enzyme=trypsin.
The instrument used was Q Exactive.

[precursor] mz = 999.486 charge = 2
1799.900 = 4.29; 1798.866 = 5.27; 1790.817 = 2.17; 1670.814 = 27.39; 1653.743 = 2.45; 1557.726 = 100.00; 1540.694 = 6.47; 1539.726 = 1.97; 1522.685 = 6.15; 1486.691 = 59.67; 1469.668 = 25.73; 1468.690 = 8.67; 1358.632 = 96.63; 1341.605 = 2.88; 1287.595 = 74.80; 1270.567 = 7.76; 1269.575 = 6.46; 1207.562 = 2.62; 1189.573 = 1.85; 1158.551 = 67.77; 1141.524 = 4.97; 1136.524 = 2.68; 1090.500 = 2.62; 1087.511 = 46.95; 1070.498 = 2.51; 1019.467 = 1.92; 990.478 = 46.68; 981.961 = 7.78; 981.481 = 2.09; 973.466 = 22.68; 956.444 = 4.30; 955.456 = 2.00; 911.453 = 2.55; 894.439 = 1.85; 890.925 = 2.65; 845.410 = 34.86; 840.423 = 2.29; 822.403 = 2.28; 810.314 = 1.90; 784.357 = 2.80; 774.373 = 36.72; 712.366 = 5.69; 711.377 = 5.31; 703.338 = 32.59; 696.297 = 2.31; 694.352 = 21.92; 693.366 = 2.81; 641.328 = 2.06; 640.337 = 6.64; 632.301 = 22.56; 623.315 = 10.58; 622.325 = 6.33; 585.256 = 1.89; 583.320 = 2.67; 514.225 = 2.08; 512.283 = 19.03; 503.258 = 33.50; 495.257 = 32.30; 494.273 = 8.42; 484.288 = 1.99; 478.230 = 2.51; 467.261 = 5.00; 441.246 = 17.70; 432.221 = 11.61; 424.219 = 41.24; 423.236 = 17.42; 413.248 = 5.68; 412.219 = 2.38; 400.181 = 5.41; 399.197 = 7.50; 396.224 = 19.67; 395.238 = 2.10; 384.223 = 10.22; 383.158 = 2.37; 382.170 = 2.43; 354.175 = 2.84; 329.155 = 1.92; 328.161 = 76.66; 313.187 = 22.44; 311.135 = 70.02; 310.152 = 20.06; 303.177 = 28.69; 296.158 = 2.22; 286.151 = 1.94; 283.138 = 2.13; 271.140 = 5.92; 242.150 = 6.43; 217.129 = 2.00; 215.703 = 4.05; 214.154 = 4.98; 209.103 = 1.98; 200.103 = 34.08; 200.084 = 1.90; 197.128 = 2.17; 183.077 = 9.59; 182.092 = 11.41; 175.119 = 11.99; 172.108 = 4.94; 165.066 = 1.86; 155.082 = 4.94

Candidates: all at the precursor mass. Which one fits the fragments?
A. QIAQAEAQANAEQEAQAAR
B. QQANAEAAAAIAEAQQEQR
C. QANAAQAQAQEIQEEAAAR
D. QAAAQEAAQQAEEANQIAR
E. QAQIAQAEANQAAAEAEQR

E (QAQIAQAEANQAAAEAEQR). How many b and y ions match? 14 for A, 6 for B, 4 for C, 4 for D and 25 for E.

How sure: 99%
Fragment assignments: 1557.726 = y15 | 1358.632 = y13 | 328.161 = b3 | 1287.595 = y12 | 311.135 = b3-NH3 | 1158.551 = y11 | 1486.691 = y14 | 1087.511 = y10 | 990.478 = precursor-H2O^2 | 424.219 = b4-NH3 | 774.373 = y7 | 845.410 = y8 | 200.103 = b2 | 503.258 = y4 | 703.338 = y6 | 495.257 = b5-NH3 | 303.177 = y2 | 1670.814 = y16 | 1469.668 = y14-NH3 | 973.466 = y9 | 632.301 = y5 | 313.187 = int(AQI) | 694.352 = b7-NH3 | 310.152 = b3-H2O | 512.283 = b5 | 441.246 = b4 | 423.236 = b4-H2O | 175.119 = y1 | 432.221 = y3 | 182.092 = b2-H2O | 623.315 = b6-NH3 | 384.223 = int(AQIA) | 183.077 = b2-NH3 | 1468.690 = y14-H2O | 494.273 = b5-H2O | 1270.567 = y12-NH3 | 640.337 = b6 | 1540.694 = y15-NH3 | 1269.575 = y12-H2O | 242.150 = int(QI) | 622.325 = b6-H2O | 271.140 = int(AQA) | 413.248 = a4 | 400.181 = int(AQAE) | 711.377 = b7 | 1798.866 = y17 | 214.154 = int(QI-CO) | 1141.524 = y11-NH3 | 172.108 = a2 | 956.444 = y9-NH3 | 1341.605 = y13-NH3 | 693.366 = b7-H2O | 1136.524 = b11-NH3 | 890.925 = y17-H2O^2 | 1207.562 = b12-NH3 | 911.453 = b9 | 478.230 = y9-H2O^2 | 840.423 = b8 | 822.403 = b8-H2O | 955.456 = y9-H2O | 484.288 = a5 | 1539.726 = y15-H2O | 286.151 = y2-NH3 | 894.439 = b9-NH3